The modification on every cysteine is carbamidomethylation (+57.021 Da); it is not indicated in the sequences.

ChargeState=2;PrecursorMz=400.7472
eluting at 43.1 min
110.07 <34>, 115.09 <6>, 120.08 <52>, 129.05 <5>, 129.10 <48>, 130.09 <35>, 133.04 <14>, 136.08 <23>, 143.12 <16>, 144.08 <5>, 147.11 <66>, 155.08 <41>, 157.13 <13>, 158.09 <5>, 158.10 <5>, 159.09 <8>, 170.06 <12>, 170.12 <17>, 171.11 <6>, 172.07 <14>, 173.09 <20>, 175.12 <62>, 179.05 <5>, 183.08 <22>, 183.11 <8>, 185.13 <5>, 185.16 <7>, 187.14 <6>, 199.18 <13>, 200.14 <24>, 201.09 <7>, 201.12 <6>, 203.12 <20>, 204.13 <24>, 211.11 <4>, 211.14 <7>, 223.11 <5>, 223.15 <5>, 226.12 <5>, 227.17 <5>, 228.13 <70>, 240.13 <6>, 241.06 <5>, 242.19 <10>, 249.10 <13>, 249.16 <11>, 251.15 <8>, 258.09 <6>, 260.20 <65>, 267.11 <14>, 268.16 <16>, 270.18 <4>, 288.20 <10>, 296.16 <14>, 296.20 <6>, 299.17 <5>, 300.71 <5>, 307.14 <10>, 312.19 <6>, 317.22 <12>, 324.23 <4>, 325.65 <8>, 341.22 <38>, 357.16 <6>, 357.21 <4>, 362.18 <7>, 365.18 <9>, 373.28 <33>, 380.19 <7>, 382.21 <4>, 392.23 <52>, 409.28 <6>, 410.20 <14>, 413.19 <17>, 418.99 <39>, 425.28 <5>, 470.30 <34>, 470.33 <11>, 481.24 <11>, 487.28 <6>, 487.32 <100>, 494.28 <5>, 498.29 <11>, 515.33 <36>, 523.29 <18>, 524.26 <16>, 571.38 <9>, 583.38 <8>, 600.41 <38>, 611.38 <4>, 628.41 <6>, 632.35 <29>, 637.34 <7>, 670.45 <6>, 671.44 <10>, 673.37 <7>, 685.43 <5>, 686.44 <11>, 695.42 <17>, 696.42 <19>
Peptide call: EAINLLK 0.50 or EALNILK 0.50
Leucine and isoleucine cannot be told apart here.
Neutral mass: 799.480 Da
Assigned peaks for the leading candidate: y4 at 487.32 | y1 at 147.11 | y2 at 260.20 | y1-H2O at 129.10 | y5 at 600.41 | internal-INL at 341.22 | y1-NH3 at 130.09 | y4-NH3 at 470.30 | y3 at 373.28 | b2-H2O at 183.08 | a2 at 173.09 | b5-H2O at 523.29 | b4-H2O at 410.20 | b3-H2O at 296.16 | y2-H2O at 242.19 | y6 at 671.44 | y5-NH3 at 583.38 | b2 at 201.09 | internal-AIN at 299.17 | y5++ at 300.71

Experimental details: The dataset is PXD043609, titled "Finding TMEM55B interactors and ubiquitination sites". Organism of origin: Homo sapiens. Sample conditions: strain: U2OS; material: cells; genotype: overexpression of TMEM55B-GFP; extract: GFP immunoprecipitation, gel bands. Digestion: trypsin. MS instrument: Orbitrap Fusion Lumos | fragmentation: HCD.